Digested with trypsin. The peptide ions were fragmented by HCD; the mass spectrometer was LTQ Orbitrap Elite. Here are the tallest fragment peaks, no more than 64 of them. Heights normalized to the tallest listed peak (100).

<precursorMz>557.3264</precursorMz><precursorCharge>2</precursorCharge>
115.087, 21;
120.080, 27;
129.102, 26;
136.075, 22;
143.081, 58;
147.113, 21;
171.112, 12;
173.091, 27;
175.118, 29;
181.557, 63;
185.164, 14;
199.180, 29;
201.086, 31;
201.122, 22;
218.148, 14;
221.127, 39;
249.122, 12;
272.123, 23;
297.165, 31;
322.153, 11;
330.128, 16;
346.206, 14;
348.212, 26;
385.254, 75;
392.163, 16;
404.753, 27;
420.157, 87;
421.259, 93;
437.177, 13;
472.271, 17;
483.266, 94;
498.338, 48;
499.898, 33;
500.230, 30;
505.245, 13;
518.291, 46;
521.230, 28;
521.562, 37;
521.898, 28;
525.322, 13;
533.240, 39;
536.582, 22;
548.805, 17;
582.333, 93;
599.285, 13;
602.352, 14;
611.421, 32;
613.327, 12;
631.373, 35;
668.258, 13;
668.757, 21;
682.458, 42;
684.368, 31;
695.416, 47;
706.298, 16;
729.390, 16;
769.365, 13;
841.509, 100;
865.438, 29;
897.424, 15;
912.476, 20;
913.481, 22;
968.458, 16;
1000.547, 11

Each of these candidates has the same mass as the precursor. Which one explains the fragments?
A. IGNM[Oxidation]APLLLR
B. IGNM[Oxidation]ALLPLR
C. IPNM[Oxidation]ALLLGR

It is B, IGNM[Oxidation]ALLPLR. Matches (b and y ions) = 6 for A, 8 for B and 2 for C.

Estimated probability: 99%
Peak assignments: 171.11 -> b2, 175.12 -> y1, 385.25 -> y3, 472.27 -> y8^2, 498.34 -> y4, 525.32 -> precursor-64^2, 548.81 -> precursor-17^2, 599.29 -> b6-17, 611.42 -> y5, 682.46 -> y6, 729.39 -> b7